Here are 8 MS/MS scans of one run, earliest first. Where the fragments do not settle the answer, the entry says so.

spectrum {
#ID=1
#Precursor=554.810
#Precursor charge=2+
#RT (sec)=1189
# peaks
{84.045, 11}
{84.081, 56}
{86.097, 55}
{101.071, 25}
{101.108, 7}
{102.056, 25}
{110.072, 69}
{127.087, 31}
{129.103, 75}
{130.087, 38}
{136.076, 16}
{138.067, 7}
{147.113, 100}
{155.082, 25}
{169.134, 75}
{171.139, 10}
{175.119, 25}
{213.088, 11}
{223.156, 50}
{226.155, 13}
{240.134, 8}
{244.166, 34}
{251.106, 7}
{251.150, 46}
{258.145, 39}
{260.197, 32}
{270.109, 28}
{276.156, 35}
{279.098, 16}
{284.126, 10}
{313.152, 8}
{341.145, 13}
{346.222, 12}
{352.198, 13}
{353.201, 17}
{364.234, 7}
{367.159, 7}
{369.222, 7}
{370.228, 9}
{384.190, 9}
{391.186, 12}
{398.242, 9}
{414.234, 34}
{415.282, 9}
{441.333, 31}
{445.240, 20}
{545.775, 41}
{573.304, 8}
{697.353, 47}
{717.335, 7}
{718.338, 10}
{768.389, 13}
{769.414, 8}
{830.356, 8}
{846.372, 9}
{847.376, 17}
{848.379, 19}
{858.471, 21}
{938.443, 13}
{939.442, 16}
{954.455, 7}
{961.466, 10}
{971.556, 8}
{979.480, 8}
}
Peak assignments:
| m/z | ion |
|---|---|
| 147.11 | y1 |
| 129.10 | y1-H2O |
| 110.07 | imm. H |
| 84.08 | imm. K-NH3 |
| 86.10 | imm. L/I |
| 223.16 | a2 |
| 251.15 | b2 |
| 130.09 | y1-NH3 |
| 414.23 | internal ITAQ |
| 244.17 | y2 |
| 101.07 | imm. Q |
| 858.47 | y8 |
| 445.24 | y4 |
| 226.16 | y2-H2O |
| 346.22 | b3-H2O |
| 84.05 | imm. Q-NH3 |
| 573.30 | y5 |
| 971.56 | y9 |
| 364.23 | b3 |
| 101.11 | imm. K |
Potential peptides:
- HLITAQSNPK 99%

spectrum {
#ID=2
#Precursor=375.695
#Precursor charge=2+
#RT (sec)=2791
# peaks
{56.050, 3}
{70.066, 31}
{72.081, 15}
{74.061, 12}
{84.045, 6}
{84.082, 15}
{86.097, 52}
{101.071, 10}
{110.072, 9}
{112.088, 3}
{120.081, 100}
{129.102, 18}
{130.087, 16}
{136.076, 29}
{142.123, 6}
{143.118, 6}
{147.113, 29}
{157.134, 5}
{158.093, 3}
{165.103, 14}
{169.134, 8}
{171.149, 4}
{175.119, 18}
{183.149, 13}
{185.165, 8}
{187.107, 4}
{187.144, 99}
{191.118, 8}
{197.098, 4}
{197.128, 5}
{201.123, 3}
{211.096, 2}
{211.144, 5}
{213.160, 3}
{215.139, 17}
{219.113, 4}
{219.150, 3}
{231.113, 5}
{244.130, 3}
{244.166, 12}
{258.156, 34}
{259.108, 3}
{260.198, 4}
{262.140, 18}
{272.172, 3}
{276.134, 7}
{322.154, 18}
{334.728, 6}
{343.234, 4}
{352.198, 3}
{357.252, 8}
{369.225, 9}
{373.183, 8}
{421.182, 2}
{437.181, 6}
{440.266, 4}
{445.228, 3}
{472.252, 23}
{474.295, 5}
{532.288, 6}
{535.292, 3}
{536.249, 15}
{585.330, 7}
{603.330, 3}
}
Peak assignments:
| m/z | ion |
|---|---|
| 187.14 | a2 |
| 86.10 | imm. L/I |
| 147.11 | y1 |
| 129.10 | y1-H2O |
| 215.14 | b2 |
| 130.09 | y1-NH3 |
| 536.25 | y5 |
| 84.08 | imm. K-NH3 |
| 74.06 | a1 |
| 197.13 | b2-H2O |
| 187.11 | y2-NH3 |
Potential peptides:
- TLTC(+57.02)AGK 55%
- something unlisted 45%

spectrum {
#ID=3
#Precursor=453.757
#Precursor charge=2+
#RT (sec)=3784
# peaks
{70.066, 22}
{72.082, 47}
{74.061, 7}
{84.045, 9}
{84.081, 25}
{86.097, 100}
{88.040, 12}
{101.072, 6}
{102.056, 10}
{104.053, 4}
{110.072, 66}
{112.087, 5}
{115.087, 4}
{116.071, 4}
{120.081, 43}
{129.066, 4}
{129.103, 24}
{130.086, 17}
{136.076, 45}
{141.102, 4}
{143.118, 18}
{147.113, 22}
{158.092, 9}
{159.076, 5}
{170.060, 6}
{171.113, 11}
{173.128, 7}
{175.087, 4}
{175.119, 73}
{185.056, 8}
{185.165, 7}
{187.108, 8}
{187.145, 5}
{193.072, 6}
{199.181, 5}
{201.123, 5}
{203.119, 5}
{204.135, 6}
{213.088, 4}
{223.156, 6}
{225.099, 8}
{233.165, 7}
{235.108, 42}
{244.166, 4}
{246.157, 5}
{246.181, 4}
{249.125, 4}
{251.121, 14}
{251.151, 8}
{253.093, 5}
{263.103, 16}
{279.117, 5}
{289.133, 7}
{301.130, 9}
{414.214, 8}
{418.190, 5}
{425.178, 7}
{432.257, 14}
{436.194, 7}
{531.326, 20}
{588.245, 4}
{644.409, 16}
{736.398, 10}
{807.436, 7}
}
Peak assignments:
| m/z | ion |
|---|---|
| 86.10 | imm. L/I |
| 175.12 | y1 |
| 72.08 | imm. V |
| 136.08 | imm. Y |
| 143.12 | a2 |
| 171.11 | b2 |
| 736.40 | y6 |
| 102.06 | imm. E |
| 158.09 | y1-NH3 |
| 84.05 | imm. E-H2O |
| 807.44 | y7 |
| 112.09 | imm. R-NH3 |
Potential peptides:
- VAGYEVLR 50%
- something unlisted 50%

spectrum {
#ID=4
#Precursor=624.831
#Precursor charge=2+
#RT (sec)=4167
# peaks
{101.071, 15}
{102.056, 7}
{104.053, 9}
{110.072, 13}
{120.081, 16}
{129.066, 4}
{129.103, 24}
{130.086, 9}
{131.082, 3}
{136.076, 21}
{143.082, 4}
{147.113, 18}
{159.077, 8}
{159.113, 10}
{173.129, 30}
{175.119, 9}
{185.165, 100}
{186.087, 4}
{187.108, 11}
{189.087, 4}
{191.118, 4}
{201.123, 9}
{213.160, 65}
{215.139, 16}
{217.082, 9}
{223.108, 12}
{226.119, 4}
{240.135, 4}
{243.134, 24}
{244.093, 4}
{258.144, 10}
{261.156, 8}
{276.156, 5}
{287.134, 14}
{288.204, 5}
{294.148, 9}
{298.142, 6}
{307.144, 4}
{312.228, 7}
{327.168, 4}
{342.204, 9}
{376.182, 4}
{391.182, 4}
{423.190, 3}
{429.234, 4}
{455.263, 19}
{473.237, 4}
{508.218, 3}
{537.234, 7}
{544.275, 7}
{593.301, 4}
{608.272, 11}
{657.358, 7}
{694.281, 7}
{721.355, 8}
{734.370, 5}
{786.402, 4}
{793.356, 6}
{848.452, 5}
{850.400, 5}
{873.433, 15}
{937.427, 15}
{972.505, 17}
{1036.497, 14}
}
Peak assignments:
| m/z | ion |
|---|---|
| 185.17 | a2 |
| 213.16 | b2 |
| 129.10 | y1-H2O |
| 147.11 | y1 |
| 972.51 | y9-CH4SO |
| 873.43 | y8-CH4SO |
| 937.43 | y8 |
| 1036.50 | y9 |
| 608.27 | y5 |
| 130.09 | y1-NH3 |
| 294.15 | y2 |
| 104.05 | imm. M |
| 721.36 | y6 |
| 102.06 | imm. E |
| 544.28 | y5-CH4SO |
| 657.36 | y6-CH4SO |
| 537.23 | y4 |
| 312.23 | b3 |
| 850.40 | y7 |
| 473.24 | y4-CH4SO |
| 786.40 | y7-CH4SO |
| 429.23 | internal IVSE |
| 423.19 | y3 |
Potential peptides:
- VIVSELANEM(+15.99)K 99%
Further peaks fit a co-eluting peptide: LEVLVGESNC(+57.02)K (2+), giving b2 243.13, y2 307.14, b3 342.20, y4 508.22, y6 694.28, y7 793.36

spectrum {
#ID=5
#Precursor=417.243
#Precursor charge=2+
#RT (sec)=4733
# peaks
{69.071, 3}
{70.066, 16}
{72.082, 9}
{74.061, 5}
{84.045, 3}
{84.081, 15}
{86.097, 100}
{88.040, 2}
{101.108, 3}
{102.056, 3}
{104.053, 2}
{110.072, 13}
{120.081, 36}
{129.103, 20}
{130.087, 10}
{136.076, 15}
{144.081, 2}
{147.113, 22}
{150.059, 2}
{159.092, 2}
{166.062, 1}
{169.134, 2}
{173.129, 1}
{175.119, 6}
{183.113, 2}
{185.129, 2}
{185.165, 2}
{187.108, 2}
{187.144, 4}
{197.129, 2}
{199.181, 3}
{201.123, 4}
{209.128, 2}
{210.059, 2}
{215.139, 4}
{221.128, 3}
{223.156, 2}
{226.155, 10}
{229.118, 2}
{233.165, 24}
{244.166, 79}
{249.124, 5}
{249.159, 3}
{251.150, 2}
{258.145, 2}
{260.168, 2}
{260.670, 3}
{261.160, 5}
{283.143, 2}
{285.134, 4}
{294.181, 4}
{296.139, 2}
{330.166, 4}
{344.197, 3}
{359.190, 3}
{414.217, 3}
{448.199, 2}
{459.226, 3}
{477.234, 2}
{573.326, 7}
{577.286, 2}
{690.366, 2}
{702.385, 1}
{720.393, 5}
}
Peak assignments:
| m/z | ion |
|---|---|
| 86.10 | imm. L/I |
| 244.17 | y2 |
| 120.08 | imm. F |
| 233.17 | a2 |
| 147.11 | y1 |
| 129.10 | y1-H2O |
| 70.07 | imm. P |
| 84.08 | imm. K-NH3 |
| 226.16 | y2-H2O |
| 130.09 | y1-NH3 |
| 573.33 | y5 |
| 261.16 | b2 |
| 720.39 | y6 |
| 249.12 | internal FT |
| 74.06 | imm. T |
| 187.14 | internal TL-CO |
| 330.17 | internal TLD |
| 215.14 | internal TL |
| 201.12 | internal LD-CO |
| 359.19 | y3 |
| 101.11 | imm. K |
| 344.20 | b3-H2O |
| 221.13 | internal FT-CO |
| 477.23 | internal FTLD |
| 88.04 | imm. D |
| 197.13 | internal TL-H2O |
| 229.12 | internal LD |
| 702.39 | y6-H2O |
Potential peptides:
- IFTLDPK 90%
- LTDFLPK 10%
More than one sequence is compatible with the scan.

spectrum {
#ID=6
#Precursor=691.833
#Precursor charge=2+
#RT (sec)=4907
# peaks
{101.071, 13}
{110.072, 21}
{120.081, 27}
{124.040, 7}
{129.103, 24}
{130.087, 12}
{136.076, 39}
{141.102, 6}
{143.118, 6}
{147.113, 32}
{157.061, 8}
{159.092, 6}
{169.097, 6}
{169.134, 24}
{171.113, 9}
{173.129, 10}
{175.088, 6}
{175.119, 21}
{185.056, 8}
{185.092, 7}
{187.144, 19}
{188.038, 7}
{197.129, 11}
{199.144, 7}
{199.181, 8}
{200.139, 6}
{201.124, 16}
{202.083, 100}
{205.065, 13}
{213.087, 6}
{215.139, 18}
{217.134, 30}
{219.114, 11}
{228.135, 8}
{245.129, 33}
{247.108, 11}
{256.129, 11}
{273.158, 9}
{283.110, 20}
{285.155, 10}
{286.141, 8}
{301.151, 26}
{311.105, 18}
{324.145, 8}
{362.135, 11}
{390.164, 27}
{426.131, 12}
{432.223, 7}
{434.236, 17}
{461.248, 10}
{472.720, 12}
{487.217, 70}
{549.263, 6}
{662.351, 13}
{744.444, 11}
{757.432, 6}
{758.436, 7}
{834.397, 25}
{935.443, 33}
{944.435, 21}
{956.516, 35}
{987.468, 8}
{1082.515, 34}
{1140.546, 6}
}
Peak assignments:
| m/z | ion |
|---|---|
| 202.08 | b2 |
| 1082.52 | y10 |
| 935.44 | y9 |
| 120.08 | imm. F |
| 301.15 | b3 |
| 834.40 | b8 |
| 175.12 | y1 |
| 434.24 | y4 |
| 662.35 | y6 |
| 273.16 | a3 |
| 286.14 | internal GDL |
| 185.06 | b2-NH3 |
| 549.26 | b5 |
Potential peptides:
- SNVFTGDLDTTGR 99%

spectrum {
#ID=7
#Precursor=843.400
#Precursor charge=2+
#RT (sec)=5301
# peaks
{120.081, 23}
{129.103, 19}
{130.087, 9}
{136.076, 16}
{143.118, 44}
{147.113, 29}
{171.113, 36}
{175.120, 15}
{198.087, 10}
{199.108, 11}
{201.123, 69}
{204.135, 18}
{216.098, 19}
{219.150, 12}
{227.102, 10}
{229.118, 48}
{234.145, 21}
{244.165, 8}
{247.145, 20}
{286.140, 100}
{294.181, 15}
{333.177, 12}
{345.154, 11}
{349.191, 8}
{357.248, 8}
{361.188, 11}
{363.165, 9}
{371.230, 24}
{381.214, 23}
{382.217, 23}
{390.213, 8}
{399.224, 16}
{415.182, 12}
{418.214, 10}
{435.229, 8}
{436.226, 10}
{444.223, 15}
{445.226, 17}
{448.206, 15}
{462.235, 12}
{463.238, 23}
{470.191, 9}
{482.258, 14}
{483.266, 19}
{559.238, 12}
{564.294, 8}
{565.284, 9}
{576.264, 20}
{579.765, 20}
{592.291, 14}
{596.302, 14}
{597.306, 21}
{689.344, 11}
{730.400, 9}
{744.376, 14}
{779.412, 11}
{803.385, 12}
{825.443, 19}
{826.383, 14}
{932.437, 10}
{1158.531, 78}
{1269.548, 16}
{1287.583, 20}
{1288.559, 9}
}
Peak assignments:
| m/z | ion |
|---|---|
| 286.14 | b3 |
| 1158.53 | y10 |
| 201.12 | a2 |
| 229.12 | b2 |
| 143.12 | internal IG-CO |
| 171.11 | internal IG |
| 147.11 | y1 |
| 371.23 | a4 |
| 381.21 | b4-H2O |
| 579.77 | y10^2+ |
| 576.26 | y5 |
| 1287.58 | y11 |
| 129.10 | y1-H2O |
| 204.14 | y2 |
| 1269.55 | y11-H2O |
| 399.22 | b4 |
| 448.21 | y4 |
| 803.39 | y7 |
| 333.18 | y3 |
| 559.24 | y5-NH3 |
| 689.34 | y6 |
| 199.11 | internal EP-CO |
| 932.44 | y8 |
| 227.10 | internal EP |
| 130.09 | y1-NH3 |
| 470.19 | internal PEEN |
Potential peptides:
- DIGIEPEENIQDEGK 99%

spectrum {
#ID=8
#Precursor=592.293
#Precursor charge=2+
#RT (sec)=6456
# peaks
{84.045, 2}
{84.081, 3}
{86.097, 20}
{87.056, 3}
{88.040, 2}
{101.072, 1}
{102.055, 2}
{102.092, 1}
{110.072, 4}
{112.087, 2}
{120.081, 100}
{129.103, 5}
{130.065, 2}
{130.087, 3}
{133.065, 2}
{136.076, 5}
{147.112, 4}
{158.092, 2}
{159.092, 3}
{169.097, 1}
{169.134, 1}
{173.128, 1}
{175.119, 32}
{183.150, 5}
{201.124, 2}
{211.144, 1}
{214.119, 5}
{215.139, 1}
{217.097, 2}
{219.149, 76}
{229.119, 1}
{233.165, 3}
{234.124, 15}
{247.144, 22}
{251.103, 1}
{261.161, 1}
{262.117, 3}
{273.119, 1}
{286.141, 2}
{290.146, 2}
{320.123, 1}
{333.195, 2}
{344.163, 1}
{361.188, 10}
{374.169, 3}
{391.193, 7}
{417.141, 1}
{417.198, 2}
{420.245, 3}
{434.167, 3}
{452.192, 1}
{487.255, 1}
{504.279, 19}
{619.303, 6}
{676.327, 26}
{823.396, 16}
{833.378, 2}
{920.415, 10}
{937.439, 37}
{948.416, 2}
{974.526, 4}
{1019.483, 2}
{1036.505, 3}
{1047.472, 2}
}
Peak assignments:
| m/z | ion |
|---|---|
| 120.08 | imm. F |
| 219.15 | a2 |
| 937.44 | y8 |
| 175.12 | y1 |
| 676.33 | y6 |
| 247.14 | b2 |
| 86.10 | imm. L/I |
| 504.28 | y4 |
| 823.40 | y7 |
| 234.12 | internal NF-CO |
| 920.42 | y8-NH3 |
| 361.19 | b3 |
| 391.19 | y3 |
| 619.30 | y5 |
| 214.12 | internal VN |
| 87.06 | imm. N |
| 262.12 | internal NF |
| 1036.51 | y9 |
| 434.17 | internal NFGD |
| 374.17 | y3-NH3 |
| 88.04 | imm. D |
| 158.09 | y1-NH3 |
| 201.12 | internal DI-CO |
| 286.14 | internal GDI |
| 290.15 | y2 |
| 112.09 | imm. R-NH3 |
| 333.20 | a3 |
| 1019.48 | y9-NH3 |
| 320.12 | internal FGD |
| 229.12 | internal DI |
| 215.14 | internal IT |
| 344.16 | b3-NH3 |
| 273.12 | y2-NH3 |
| 487.26 | y4-NH3 |
Potential peptides:
- FVNFGDITDR 99%

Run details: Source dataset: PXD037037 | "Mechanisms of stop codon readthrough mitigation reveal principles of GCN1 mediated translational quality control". The study covers Caenorhabditis elegans and Homo sapiens. Digested with trypsin. Acquisition: HCD on Q Exactive HF.